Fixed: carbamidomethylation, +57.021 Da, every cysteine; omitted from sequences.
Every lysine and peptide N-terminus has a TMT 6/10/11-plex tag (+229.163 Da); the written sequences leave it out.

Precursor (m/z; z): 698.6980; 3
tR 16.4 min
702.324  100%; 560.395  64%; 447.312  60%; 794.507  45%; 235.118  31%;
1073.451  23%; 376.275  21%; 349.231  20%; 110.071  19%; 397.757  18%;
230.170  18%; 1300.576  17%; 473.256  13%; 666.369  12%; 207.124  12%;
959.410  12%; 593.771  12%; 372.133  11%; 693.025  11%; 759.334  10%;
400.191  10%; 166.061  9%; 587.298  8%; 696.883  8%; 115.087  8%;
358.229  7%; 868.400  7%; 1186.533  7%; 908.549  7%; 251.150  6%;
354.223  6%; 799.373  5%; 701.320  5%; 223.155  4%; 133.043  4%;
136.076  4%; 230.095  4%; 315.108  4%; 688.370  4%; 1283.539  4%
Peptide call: QDNDPCNLNPHLAK (99%)
Theoretical neutral mass: 2093.0730 Da; Intensity explained: 88%; Backbone bonds with an ion: 13 of 13; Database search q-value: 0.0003; Neutral mass: 2093.072 Da
Matched peaks: 376.275 is y1 +K | 447.312 is y2 +A | 560.395 is y3 +L | 349.231 is y4²⁺ +H | 794.507 is y5 +P | 397.757 is y5²⁺ | 908.549 is y6 +N | 696.883 is y10²⁺ | 358.229 is b1 +Q | 473.256 is b2 +D | 587.298 is b3 +N | 702.324 is b4 +D | 799.373 is b5 +P | 959.410 is b6 +C | 1073.451 is b7 +N | 1186.533 is b8 +L | 1300.576 is b9 +N | 688.370 is y10-NH3²⁺ | 1283.539 is b9-NH3 | 759.334 is b11-NH3²⁺ | 693.025 is precursor-NH3³⁺ | 207.124 is int. PH-CO | 223.155 is int. HL-CO | 235.118 is int. PH | 251.150 is int. HL | 372.133 is int. PCN | 110.071 is immonium H | 133.043 is immonium C(cam) | 230.170 is cleaved tag

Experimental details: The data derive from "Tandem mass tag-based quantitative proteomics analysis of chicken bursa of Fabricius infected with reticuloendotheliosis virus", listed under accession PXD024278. The sample was sourced from Gallus gallus. Sample conditions: strain: specific-pathogen-free chicken; material: bursa of Fabricius; fraction: 8. The enzyme used for digestion was trypsin. The fragmentation method was HCD, and the measurements were made on Q Exactive Plus.